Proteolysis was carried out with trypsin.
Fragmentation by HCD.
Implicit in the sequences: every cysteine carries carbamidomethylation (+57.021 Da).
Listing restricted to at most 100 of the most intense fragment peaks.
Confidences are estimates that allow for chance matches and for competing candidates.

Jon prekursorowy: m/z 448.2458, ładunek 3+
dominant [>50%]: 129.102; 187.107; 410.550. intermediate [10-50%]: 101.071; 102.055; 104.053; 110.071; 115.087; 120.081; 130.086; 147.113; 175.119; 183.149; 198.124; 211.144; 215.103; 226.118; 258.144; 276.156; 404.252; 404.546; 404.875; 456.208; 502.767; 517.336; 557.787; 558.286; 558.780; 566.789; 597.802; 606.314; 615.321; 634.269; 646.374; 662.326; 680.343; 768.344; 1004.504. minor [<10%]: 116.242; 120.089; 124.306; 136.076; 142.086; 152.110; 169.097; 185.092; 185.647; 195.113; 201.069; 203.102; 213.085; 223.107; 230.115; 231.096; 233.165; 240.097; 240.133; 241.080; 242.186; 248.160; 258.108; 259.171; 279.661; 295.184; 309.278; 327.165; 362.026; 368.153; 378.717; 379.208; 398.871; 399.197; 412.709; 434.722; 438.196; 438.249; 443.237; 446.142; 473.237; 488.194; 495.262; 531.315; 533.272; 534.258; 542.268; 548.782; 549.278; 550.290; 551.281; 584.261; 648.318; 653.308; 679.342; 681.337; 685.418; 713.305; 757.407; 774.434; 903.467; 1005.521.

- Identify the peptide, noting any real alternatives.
  LPQTEQELKEK (confidence 0.99)

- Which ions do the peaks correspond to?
  101.071 imm Q, 102.055 imm E, 129.102 y1-H2O, 130.086 y1-NH3, 147.113 y1, 183.149 a2, 211.144 b2, 258.144 y2-H2O, 259.171 y4++, 276.156 y2, 327.165 internal PQT, 378.717 y6-H2O++, 379.208 y6-NH3++, 404.252 y3, 410.550 y10+++, 443.237 y7-H2O++, 456.208 internal PQTE, 488.194 internal TEQE, 502.767 y8++, 517.336 y4, 551.281 b5-H2O, 557.787 y9-H2O++, 558.286 y9-NH3++, 566.789 y9++, 606.314 y10-H2O++, 615.321 y10++, 646.374 y5, 679.342 b6-H2O, 713.305 internal PQTEQE, 757.407 y6-NH3, 774.434 y6, 903.467 y7